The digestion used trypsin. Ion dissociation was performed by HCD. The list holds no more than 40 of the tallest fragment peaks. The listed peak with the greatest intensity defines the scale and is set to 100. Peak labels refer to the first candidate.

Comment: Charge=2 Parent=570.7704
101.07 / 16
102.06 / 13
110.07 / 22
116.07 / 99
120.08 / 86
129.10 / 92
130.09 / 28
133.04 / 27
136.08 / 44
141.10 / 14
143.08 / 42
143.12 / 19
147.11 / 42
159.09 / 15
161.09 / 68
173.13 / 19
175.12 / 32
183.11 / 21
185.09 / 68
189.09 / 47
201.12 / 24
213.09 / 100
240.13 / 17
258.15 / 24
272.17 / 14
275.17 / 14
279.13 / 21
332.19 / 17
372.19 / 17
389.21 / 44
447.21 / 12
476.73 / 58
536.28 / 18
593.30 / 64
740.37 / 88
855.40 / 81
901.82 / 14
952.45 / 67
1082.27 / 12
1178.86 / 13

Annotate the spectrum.
y1+ +K = 147.11, y2+ +Q = 275.17, y3+ +G = 332.19, y4+ +G = 389.21, y5+ +F = 536.28, y6+ +G = 593.30, y7+ +F = 740.37, y8+ +D = 855.40, y9+ +P = 952.45, y9++ = 476.73, b2+ +ST = 189.09, y1-H2O+ = 129.10, y1-NH3+ = 130.09, y4-NH3+ = 372.19, a2+ = 161.09, a3+ = 258.15, int(PD-CO) = 185.09, int(PD) = 213.09, imm. Q = 101.07, imm. F = 120.08

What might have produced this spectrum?
STPDFGFGGQK
Match probability: 99%

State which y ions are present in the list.
y1, y2, y3, y4, y5, y6, y7, y8 and y9.

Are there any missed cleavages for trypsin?
The peptide contains none.